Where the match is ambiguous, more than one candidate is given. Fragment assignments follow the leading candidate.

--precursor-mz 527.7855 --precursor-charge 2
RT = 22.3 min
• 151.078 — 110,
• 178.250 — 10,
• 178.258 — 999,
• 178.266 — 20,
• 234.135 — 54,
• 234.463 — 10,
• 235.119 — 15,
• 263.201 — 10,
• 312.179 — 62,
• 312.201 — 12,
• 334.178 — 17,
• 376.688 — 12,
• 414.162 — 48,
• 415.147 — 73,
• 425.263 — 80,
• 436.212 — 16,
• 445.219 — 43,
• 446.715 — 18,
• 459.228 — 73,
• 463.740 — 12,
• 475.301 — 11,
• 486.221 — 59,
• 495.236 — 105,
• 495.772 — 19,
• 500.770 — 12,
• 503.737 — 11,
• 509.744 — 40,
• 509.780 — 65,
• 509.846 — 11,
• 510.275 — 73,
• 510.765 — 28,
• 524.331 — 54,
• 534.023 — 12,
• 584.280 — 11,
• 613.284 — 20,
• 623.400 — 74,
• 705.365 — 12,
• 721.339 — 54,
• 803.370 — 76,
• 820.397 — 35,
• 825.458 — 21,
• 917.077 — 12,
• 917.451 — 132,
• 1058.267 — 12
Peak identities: 312.179 y_2; 312.201 y_5²⁺; 414.162 b_4-H2O; 415.147 b_4-NH3; 425.263 y_3; 524.331 y_4; 613.284 b_6-NH3; 623.400 y_5; 825.458 y_7
Peptide matches:
1) QTSDVVIHR (confidence 99%)
Molecular formula: C44H75N15O15; Precursor mass error: -0.2 ppm; Matched intensity: 17%; Bond coverage: 5 of 8; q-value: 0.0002

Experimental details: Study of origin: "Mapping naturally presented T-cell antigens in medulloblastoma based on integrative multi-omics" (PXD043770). The analysed material came from Homo sapiens. Experimental condition: material: brain tumor tissue; clinical group: medulloblastoma; extract: HLA class I immunoprecipitation (W6/32). Digestion protocol: none (no protease). The measurements used Orbitrap Fusion Lumos as the mass spectrometer and CID for fragmentation.